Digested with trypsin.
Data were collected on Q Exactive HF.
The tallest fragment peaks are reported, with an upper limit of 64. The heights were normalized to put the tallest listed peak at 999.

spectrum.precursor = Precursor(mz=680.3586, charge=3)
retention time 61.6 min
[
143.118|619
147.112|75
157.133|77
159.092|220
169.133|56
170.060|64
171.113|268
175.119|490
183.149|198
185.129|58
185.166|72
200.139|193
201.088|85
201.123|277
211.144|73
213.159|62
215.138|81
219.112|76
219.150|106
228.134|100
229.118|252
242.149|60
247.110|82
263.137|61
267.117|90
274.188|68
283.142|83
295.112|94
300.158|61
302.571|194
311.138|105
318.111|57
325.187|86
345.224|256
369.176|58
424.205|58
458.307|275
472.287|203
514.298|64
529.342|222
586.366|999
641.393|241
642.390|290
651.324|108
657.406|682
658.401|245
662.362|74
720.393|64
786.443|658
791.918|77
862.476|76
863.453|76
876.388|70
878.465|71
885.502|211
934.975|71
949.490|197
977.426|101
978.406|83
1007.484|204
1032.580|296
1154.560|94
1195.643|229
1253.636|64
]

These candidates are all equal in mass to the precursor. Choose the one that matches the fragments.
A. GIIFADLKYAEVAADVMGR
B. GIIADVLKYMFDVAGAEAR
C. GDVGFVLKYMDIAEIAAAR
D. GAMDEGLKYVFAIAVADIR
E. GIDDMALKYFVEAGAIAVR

The peptide is GIDDMALKYFVEAGAIAVR (E). Ion matches (b and y): 3 for A, 3 for B, 1 for C, 1 for D and 17 for E.

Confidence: 99%
Fragment assignments: [(586.37, "y6"), (657.41, "y7"), (786.44, "y8"), (143.12, "a2"), (175.12, "y1"), (1032.58, "y10"), (201.12, "int ID-CO"), (458.31, "y4"), (171.11, "b2"), (345.22, "y3"), (229.12, "int ID"), (1195.64, "y11"), (529.34, "y5"), (885.50, "y9"), (1007.48, "b9"), (311.14, "int YF"), (1154.56, "b10"), (201.09, "int EA"), (283.14, "int YF-CO"), (157.13, "int AL-CO"), (662.36, "y12++"), (934.98, "y17++"), (274.19, "y2"), (1253.64, "b11"), (242.15, "int GAI"), (185.13, "int AL"), (318.11, "int DMA")]